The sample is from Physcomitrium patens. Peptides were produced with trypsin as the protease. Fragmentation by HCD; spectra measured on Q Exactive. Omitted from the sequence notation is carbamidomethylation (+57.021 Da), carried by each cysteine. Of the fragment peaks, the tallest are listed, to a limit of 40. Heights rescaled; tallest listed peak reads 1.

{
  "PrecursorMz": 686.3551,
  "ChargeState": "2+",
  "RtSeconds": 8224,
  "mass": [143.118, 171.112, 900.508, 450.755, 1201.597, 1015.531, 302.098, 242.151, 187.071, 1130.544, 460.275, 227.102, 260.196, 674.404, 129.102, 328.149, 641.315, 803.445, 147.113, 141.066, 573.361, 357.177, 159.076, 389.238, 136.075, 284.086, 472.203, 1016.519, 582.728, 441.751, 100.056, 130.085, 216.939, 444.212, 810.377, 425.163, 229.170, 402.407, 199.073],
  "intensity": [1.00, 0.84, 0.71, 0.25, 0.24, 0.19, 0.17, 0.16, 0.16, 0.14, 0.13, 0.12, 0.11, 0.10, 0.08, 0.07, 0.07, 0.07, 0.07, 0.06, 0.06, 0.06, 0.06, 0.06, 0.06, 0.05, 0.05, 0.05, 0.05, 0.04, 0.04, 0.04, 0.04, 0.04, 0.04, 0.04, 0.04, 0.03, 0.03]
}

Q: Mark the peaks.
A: {"y1": 147.113, "y2": 260.196, "y3": 389.238, "y4": 460.275, "y5": 573.361, "y6": 674.404, "y7": 803.445, "y8": 900.508, "y8(2+)": 450.755, "y9": 1015.531, "y10": 1130.544, "y11": 1201.597, "b2": 171.112, "b3": 242.151, "b4": 357.177, "b5": 472.203, "y1-H2O": 129.102, "y1-NH3": 130.085, "y8-H2O(2+)": 441.751, "a2": 143.118, "a5": 444.212, "internal AD-CO": 159.076, "internal AD": 187.071, "internal PE": 227.102, "internal ADD": 302.098, "internal PET": 328.149, "internal PETLAE": 641.315}

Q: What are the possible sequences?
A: GLADDPETLAELK (prob. 99%)

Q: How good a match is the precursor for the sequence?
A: theoretical_mz=686.3537; error=+2.0 ppm.

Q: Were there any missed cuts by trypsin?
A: Missed sites: 0.

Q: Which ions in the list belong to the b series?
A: b2, b3, b4 and b5.